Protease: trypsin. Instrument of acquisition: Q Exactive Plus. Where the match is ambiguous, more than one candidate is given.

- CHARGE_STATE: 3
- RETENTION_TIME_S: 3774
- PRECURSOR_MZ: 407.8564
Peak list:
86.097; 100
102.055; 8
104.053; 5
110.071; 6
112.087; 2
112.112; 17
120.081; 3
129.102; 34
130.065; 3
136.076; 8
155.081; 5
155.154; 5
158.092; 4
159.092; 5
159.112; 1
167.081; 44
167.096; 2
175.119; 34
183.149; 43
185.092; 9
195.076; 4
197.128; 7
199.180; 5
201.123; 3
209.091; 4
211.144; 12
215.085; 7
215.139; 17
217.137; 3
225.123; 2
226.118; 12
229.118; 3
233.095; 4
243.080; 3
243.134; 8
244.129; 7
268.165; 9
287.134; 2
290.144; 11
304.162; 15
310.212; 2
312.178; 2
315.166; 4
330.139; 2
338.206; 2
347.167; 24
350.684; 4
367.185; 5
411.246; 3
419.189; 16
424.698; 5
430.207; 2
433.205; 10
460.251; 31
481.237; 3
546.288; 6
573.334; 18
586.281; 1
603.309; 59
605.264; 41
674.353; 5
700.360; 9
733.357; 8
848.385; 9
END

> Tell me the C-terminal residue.
That is arginine (R).

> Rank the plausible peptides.
EMIDKWEDR, high, 99%

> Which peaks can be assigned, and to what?
86.097 → imm L/I
102.055 → a1
104.053 → imm M
112.087 → imm R-NH3
158.092 → y1-NH3
159.092 → imm W
175.119 → y1
233.095 → a2
243.080 → b2-H2O
290.144 → y2
367.185 → y5++
419.189 → y3
424.698 → y6++
430.207 → internal DKW
481.237 → y7++
605.264 → y4
733.357 → y5
848.385 → y6